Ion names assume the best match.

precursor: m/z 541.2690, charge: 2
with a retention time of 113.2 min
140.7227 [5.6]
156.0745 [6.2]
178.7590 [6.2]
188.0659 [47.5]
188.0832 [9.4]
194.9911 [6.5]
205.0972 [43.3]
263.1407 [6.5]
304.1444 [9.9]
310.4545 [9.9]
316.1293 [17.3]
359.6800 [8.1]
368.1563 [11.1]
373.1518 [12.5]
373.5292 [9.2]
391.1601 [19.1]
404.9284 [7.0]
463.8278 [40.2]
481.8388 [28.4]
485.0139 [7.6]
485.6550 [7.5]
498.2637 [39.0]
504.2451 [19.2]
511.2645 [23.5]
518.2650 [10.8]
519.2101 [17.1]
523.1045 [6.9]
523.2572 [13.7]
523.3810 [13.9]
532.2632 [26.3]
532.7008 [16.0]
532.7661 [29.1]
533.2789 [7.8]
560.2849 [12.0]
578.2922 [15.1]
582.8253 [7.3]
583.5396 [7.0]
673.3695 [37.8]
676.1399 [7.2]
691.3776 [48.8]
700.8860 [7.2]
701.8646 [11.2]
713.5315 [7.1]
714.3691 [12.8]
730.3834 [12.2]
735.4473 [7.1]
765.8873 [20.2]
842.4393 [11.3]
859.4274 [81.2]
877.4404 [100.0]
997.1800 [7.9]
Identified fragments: 205.0972 = y_1; 391.1601 = y_3; 504.2451 = y_4; 368.1563 = b_3; 578.2922 = b_5; 691.3776 = b_6; 877.4404 = b_8; 316.1293 = y_2-H2O; 373.1518 = y_3-H2O; 560.2849 = b_5-H2O; 673.3695 = b_6-H2O; 730.3834 = b_7-H2O; 859.4274 = b_8-H2O; 532.2632 = prec-H2O^2; 532.7661 = prec-H2O^2 M+1
Putative peptide: ETHPLLGEW (99%)
Modified residues: none
Theoretical neutral mass: 1080.5240 Da
Share of listed intensity explained: 51%
Cleavages seen: 4 of 8
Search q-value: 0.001
Source protein: Plexin-D1 (PLXND1, Q9Y4D7)
Residues: 1388-1396
Measured neutral mass: 1080.523 Da
Stretches of unproven order: E1-H3, P4-L5, G7-E8

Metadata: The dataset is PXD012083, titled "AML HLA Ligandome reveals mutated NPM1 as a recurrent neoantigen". This sample is of Homo sapiens origin. Sample conditions: material: peripheral blood mononuclear cells; clinical group: acute myeloid leukemia; extract: HLA-bound peptides (immunoprecipitation). The experiment did not involve protease digestion of the sample. Fragmented by CID.